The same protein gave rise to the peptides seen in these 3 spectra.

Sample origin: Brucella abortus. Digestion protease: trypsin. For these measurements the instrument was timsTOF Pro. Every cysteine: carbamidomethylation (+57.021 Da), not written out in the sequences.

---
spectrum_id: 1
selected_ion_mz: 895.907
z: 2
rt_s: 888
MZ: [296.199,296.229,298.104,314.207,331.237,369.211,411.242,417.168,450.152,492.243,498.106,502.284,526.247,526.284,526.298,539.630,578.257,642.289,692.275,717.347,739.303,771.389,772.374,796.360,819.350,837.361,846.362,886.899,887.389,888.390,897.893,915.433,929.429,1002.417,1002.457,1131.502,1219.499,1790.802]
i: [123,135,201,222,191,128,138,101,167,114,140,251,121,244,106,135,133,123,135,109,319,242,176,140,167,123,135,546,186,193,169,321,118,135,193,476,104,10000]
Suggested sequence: VTICGEESSGTGSDHVR, near certain, 99%
Fragment annotation: 296.199 (b3-H2O), 314.207 (b3), 411.242 (y3), 526.284 (y4), 642.289 (b6-H2O), 739.303 (y14++), 771.389 (y7), 837.361 (y16-H2O++), 846.362 (y16++), 886.899 (precursor-H2O++), 887.389 (precursor-NH3++), 915.433 (y9), 1002.417 (b10-H2O), 1002.457 (y10), 1131.502 (y11), 1790.802 (precursor)

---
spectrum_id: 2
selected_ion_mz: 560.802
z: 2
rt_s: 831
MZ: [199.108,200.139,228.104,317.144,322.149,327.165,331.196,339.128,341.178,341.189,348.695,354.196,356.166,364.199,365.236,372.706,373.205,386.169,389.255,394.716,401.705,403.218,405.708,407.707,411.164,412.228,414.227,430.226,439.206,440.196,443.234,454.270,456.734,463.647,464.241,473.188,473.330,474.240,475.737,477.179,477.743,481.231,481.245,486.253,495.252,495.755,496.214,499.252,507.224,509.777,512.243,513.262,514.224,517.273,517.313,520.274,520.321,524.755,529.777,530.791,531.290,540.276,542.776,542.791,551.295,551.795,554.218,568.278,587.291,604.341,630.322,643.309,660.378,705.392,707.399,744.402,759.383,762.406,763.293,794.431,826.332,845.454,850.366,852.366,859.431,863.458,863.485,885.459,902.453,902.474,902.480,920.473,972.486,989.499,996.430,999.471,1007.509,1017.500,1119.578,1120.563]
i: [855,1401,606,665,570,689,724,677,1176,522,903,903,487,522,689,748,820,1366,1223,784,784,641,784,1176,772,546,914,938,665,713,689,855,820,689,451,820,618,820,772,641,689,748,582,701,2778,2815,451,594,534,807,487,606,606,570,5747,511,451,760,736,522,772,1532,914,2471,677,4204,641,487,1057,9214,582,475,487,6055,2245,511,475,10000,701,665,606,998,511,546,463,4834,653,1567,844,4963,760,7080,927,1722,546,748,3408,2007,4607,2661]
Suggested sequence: LSGTGTSGATIR, near certain, 99%
Fragment annotation: 317.144 (internal GTGT), 341.178 (b4-H2O), 372.706 (y8-H2O++), 389.255 (y3), 495.252 (y11-H2O++), 495.755 (y11-NH3++), 499.252 (b6-H2O), 517.313 (y5), 551.795 (precursor-H2O++), 604.341 (y6), 643.309 (b8-H2O), 705.392 (y7), 744.402 (y8-H2O), 762.406 (y8), 845.454 (y9-H2O), 863.458 (y9), 902.474 (y10-H2O), 920.473 (y10), 989.499 (y11-H2O), 1007.509 (y11)

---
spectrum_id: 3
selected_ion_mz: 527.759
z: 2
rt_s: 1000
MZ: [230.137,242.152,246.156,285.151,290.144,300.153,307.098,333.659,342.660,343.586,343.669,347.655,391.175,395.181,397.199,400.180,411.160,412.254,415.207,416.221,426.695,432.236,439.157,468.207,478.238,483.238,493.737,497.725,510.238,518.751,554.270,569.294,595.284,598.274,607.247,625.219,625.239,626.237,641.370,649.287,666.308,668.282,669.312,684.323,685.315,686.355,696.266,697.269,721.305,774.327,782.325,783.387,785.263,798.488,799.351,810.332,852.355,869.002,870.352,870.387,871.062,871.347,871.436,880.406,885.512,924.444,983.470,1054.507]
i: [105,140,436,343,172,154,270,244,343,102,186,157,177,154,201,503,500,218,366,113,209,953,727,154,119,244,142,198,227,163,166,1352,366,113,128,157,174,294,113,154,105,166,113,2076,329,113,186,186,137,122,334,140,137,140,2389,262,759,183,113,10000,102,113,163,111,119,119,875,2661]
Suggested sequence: AIADDHWAR, near certain, 99%
Fragment annotation: 246.156 (y2), 285.151 (y4++), 333.659 (y5-H2O++), 342.660 (y5++), 391.175 (y6-H2O++), 395.181 (internal HWA), 400.180 (y6++), 415.207 (y3-NH3), 426.695 (y7-H2O++), 432.236 (y3), 439.157 (internal ADDH), 468.207 (b5-H2O), 483.238 (y8-H2O++), 518.751 (precursor-H2O++), 569.294 (y4), 666.308 (y5-H2O), 684.323 (y5), 782.325 (y6-NH3), 799.351 (y6), 870.387 (y7), 880.406 (b8), 983.470 (y8), 1054.507 (precursor)

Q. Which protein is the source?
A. phosphoglucomutase (alpha-D-glucose-1,6-bisphosphate-dependent) (pgm, Q57FV8).

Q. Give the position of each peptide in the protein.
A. VTICGEESSGTGSDHVR (358-374), AIADDHWAR (398-406), LSGTGTSGATIR (485-496).

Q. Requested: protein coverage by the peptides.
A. Coverage = 38/543 residues = 7%.